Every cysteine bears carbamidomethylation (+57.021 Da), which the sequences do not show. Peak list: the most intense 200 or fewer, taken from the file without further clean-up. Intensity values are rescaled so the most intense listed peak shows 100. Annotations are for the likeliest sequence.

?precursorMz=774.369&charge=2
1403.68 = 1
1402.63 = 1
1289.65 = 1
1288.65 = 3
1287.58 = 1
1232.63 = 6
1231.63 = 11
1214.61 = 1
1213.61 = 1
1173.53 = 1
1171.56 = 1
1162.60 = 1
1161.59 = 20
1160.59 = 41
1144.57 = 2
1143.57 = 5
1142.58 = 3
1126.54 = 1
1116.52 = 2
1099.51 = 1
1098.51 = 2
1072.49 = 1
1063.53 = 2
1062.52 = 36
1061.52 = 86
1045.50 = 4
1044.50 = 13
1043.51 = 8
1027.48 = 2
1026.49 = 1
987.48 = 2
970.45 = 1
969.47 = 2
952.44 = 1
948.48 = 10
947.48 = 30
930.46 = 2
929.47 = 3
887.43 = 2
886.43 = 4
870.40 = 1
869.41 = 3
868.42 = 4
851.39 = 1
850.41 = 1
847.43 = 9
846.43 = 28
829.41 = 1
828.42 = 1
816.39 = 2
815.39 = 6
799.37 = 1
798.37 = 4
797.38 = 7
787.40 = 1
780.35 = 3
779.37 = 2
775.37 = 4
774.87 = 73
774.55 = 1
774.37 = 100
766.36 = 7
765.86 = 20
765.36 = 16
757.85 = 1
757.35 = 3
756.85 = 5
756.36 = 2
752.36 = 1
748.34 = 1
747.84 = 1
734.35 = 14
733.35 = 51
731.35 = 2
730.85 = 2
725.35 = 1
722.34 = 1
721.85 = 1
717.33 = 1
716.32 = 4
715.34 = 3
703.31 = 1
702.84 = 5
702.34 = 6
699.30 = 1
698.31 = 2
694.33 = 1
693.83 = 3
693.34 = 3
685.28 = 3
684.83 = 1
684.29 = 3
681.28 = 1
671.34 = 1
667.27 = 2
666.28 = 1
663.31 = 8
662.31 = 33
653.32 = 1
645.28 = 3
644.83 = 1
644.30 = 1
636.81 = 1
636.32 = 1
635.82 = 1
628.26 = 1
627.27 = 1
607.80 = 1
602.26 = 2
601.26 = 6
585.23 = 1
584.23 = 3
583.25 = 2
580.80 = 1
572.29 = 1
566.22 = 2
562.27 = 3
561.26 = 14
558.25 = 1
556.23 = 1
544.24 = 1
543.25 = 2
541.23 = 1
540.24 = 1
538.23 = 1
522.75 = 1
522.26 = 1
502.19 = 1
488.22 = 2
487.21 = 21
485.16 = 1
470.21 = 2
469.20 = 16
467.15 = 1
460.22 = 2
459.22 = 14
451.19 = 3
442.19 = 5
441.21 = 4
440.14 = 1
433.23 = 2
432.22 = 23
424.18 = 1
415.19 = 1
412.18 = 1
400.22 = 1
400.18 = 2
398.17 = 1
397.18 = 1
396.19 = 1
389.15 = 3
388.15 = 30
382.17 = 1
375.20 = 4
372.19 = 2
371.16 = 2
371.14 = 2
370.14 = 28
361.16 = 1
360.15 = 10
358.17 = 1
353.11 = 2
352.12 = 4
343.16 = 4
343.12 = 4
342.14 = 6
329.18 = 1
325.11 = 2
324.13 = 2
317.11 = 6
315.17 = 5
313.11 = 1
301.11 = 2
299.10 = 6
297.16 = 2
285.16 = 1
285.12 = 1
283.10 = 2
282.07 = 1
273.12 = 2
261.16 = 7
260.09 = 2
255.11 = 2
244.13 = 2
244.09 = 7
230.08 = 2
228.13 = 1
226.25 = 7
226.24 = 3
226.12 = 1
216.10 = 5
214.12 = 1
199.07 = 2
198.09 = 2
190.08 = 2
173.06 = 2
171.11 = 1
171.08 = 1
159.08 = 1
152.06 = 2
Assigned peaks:
261.16 y2 +NK
375.20 y3 +N
432.22 y4 +G
561.26 y5 +E
662.31 y6 +T
733.35 y7 +A
846.43 y8 +L
947.48 y9 +T
1061.52 y10 +N
1160.59 y11 +V
580.80 y11(2+)
1231.63 y12 +A
1288.65 y13 +G
644.83 y13(2+)
1403.68 y14 +N(deam)
702.34 y14(2+)
730.85 y15(2+) +G
260.09 b3 +SGN(deam)
317.11 b4 +G
388.15 b5 +A
487.21 b6 +V
601.26 b7 +N
815.39 b9 +TL
886.43 b10 +A
987.48 b11 +T
1116.52 b12 +E
1173.53 b13 +G
1287.58 b14 +N
244.13 y2-17
358.17 y3-17
415.19 y4-17
543.25 y5-18
544.24 y5-17
644.30 y6-18
645.28 y6-17
715.34 y7-18
716.32 y7-17
828.42 y8-18
829.41 y8-17
929.47 y9-18
930.46 y9-17
1043.51 y10-18
1044.50 y10-17
522.26 y10-18(2+)
522.75 y10-17(2+)
1142.58 y11-18
1143.57 y11-17
572.29 y11-17(2+)
1213.61 y12-18
1214.61 y12-17
607.80 y12-17(2+)
635.82 y13-18(2+)
636.32 y13-17(2+)
693.34 y14-18(2+)
721.85 y15-18(2+)
722.34 y15-17(2+)
299.10 b4-18
370.14 b5-18
469.20 b6-18
583.25 b7-18
584.23 b7-17
684.29 b8-18
685.28 b8-17
797.38 b9-18
798.37 b9-17
868.42 b10-18
969.47 b11-18
970.45 b11-17
1098.51 b12-18
360.15 a5
459.22 a6
765.36 prec-18(2+)
765.86 prec-17(2+)
774.37 prec(2+)
171.11 internal-AV
173.06 internal-GN(deam)
198.09 internal-NT-18
214.12 internal-VN
216.10 internal-NT
228.13 internal-GAV
230.08 internal-GN(deam)G
244.09 internal-N(deam)GA
283.10 internal-EGN-18
285.16 internal-AVN
297.16 internal-VNT-18
301.11 internal-EGN
315.17 internal-VNT
329.18 internal-NTL
343.16 internal-N(deam)GAV
400.22 internal-NTLA
361.16 a5 M+1
371.14 b5-18 M+1
389.15 b5 M+1
433.23 y4 M+1
460.22 a6 M+1
470.21 b6-18 M+1
488.22 b6 M+1
562.27 y5 M+1
585.23 b7-17 M+1
602.26 b7 M+1
663.31 y6 M+1
693.83 y14-18(2+) M+1
702.84 y14(2+) M+1
717.33 y7-17 M+1
731.35 y15(2+) M+1
734.35 y7 M+1
766.36 prec-17(2+) M+1
774.87 prec(2+) M+1
775.37 prec(2+) M+2
799.37 b9-17 M+1
816.39 b9 M+1
847.43 y8 M+1
887.43 b10 M+1
948.48 y9 M+1
1045.50 y10-17 M+1
1062.52 y10 M+1
1063.53 y10 M+2
1099.51 b12-18 M+1
1144.57 y11-17 M+1
1161.59 y11 M+1
1162.60 y11 M+2
1232.63 y12 M+1
1289.65 y13 M+1
Sequence: SGN(deam)GAVNTLATEGNNK
Chance of being right: 99%
Calculated monoisotopic mass: 1546.7223 Da
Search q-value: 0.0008
Measured neutral mass: 1546.723 Da

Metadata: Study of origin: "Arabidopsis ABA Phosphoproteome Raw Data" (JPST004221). Sample organism: Arabidopsis thaliana. Sample conditions: strain: Col-0; genotype: wild type; material: shoot; treatment: abscisic acid (ABA); dose: 50 µM; time: 90 min; extract: phosphopeptide enrichment (HAMMOC). The proteins underwent trypsin digestion. Spectra were acquired by HCD fragmentation; the instrument was Q Exactive.